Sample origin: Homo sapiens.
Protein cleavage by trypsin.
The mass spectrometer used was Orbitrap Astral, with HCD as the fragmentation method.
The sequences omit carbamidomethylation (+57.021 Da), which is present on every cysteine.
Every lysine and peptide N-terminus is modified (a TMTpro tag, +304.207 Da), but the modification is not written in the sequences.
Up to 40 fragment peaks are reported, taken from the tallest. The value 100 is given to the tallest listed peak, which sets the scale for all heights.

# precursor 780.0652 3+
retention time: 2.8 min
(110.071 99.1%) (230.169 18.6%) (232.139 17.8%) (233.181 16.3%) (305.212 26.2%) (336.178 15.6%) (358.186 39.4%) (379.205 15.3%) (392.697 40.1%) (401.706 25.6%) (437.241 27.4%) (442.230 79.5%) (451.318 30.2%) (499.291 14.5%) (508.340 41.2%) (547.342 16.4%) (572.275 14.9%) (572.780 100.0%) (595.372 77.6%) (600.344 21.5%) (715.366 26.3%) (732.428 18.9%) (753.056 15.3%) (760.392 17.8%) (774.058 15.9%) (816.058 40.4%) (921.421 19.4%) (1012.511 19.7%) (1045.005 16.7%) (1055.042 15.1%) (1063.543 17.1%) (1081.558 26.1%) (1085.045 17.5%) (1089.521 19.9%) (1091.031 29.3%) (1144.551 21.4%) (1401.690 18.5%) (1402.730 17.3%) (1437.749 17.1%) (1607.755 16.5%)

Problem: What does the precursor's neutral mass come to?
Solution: (m/z − 1.00728) × 3 = 2337.174 Da.

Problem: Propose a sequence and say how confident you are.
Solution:
1. GHTDSVQDISFDHSGK: high

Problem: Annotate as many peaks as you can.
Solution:
- H immonium, 110.071
- cleaved tag, 305.212
- b_4²⁺, 358.186
- b_5-H2O²⁺, 392.697
- b_5²⁺, 401.706
- b_6-H2O²⁺, 442.230
- y_1, 451.318
- b_2, 499.291
- y_2, 508.340
- b_8²⁺, 572.780
- y_3, 595.372
- b_3, 600.344
- b_4, 715.366
- y_4, 732.428
- y_11-NH3²⁺, 760.392
- precursor-H2O³⁺, 774.058
- b_7-NH3, 1012.511
- y_7-H2O, 1063.543
- y_7, 1081.558
- b_8, 1144.551

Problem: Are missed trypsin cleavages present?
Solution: None were missed.

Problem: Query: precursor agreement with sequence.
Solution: The error is -4.6 ppm, given a calculated m/z of 780.0688.

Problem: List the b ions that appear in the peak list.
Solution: b2, b3, b4, b5 and b8.

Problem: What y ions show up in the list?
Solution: y1, y2, y3, y4 and y7.